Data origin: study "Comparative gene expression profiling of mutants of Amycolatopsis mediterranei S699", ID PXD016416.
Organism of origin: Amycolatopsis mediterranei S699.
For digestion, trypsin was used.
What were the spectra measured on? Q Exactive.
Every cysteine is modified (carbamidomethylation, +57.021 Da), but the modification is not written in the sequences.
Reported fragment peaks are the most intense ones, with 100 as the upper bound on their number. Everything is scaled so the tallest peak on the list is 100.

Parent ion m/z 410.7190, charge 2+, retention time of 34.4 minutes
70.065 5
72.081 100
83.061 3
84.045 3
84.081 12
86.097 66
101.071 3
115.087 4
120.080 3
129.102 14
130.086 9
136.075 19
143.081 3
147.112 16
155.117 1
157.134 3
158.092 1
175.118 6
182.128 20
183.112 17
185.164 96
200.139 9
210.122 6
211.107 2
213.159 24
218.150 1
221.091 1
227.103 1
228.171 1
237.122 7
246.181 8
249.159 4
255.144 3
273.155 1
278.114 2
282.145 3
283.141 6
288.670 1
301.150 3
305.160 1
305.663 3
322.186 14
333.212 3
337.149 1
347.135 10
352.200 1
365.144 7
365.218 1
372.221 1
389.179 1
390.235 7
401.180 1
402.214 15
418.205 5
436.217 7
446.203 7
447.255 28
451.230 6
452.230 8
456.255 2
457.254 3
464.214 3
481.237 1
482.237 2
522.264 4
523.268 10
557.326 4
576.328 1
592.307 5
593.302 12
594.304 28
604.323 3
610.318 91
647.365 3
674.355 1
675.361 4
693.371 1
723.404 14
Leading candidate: QVAAEFR
Chance of being right: 99%
Next best: -
PTMs: none
Elemental formula: C36H57N11O11
Intensity explained: 22%
Cleavages seen: 5 of 6
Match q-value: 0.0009
Residues the ladder does not order: Q1-V2
Identified fragments: y1 175.118, y2 322.186, y3 451.230, y4 522.264, y5 593.302, y1-NH3 158.092, y2-NH3 305.160, y6-H2O 674.355, b2-H2O 210.122, b2-NH3 211.107, b3-NH3 282.145, b4-H2O 352.200, b5-H2O 481.237, a1 101.071, a2 200.139, immonium V 72.081, immonium E-H2O 84.045, immonium F 120.080